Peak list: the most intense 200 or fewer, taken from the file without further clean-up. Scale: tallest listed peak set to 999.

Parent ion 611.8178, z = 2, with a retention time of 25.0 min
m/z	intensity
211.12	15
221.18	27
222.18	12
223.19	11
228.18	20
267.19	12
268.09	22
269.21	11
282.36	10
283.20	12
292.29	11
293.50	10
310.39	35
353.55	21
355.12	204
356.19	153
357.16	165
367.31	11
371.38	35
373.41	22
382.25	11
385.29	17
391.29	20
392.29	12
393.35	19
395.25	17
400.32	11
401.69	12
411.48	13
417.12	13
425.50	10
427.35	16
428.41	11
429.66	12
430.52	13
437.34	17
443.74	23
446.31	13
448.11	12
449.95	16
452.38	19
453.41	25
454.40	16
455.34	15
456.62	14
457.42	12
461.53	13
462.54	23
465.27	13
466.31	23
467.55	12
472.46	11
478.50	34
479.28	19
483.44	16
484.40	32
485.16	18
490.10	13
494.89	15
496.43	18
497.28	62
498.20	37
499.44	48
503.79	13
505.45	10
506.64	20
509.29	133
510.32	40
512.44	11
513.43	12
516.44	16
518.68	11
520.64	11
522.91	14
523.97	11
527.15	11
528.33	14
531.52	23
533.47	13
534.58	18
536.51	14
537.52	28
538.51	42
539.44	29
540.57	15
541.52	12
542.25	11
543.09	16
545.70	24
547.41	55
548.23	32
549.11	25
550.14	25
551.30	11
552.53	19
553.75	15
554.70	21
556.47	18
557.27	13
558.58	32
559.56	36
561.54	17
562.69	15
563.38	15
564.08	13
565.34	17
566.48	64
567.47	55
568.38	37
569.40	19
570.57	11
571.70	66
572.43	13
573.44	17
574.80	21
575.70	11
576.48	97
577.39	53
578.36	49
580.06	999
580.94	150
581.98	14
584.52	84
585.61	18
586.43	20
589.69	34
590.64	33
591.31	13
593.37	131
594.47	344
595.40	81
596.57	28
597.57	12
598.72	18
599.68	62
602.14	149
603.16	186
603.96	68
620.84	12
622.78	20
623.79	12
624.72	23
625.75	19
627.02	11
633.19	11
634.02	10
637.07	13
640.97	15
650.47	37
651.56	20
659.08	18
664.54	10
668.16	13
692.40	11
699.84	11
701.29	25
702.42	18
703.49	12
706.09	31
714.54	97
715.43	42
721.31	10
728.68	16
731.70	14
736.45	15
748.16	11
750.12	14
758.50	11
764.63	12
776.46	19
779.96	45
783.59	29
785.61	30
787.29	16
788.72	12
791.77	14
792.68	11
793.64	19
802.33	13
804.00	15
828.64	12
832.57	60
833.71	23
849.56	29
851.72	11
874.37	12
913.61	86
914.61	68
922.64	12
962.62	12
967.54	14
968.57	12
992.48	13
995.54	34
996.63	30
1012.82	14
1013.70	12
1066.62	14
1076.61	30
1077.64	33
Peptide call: RVPVM[+15.9949]DAQYK - 90%
PTMs: oxidation on M5 | Chemical formula: C53H87N15O16S | Matched intensity: 10% | From protein: Nesprin-1 (Syne1, Q6ZWR6) | Species: Mus musculus | Precursor neutral mass: 1221.621 Da
Annotation:
310.39  y2
509.29  y4
510.32  y4 M+1
603.16  p-H2O++
714.54  b6
715.43  b6 M+1
785.61  b7
913.61  b8
1076.61  b9

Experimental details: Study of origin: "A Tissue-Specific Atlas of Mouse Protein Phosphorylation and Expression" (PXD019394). Sample source (organism): Mus musculus. Sample conditions: run type: fraction series; material: brain; extract: whole proteome, in-gel tryptic digest; fraction: 1. The proteins had been digested by trypsin. Fragmentation by CID; spectra measured on LTQ Orbitrap. Fragment m/z values are accurate only to about 0.5.